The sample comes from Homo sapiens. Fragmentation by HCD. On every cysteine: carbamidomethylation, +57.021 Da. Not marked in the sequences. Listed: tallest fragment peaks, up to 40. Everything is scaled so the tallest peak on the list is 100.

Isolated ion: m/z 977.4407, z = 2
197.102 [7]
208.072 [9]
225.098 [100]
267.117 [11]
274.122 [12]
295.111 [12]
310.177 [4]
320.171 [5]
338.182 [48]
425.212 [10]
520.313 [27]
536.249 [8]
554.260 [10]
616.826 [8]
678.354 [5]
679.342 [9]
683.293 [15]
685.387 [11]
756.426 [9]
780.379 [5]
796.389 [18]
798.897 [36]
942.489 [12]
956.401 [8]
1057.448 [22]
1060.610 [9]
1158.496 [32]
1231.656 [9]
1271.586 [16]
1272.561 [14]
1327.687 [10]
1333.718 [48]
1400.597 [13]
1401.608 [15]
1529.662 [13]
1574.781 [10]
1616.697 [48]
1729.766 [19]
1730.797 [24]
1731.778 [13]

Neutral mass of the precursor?
From (m/z − 1.00728) × 2 we get 1952.867 Da.

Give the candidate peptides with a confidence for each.
1. SHISEELTTTTEMMMGR [0.99]

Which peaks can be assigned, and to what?
b2	225.10
b3	338.18
y14	1616.70
y10	1158.50
y9	1057.45
y15	1729.77
b7	796.39
y11	1271.59
b6	683.29
y12 13C	1401.61
y12	1400.60
y13	1529.66
b4	425.21
b5	554.26
y8	956.40
b5-H2O	536.25
a2	197.10
b3-H2O	320.17

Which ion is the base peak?
The peak at m/z 225.098 is b2: the first 2 residues (SH), charge 1+.

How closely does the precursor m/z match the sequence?
The theoretical m/z is 977.4394, which gives an error of +1.4 ppm.

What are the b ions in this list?
b2, b3, b4, b5, b6 and b7.

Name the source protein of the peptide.
Beta-parvin (PARVB, Q9HBI1), residues 220 to 236.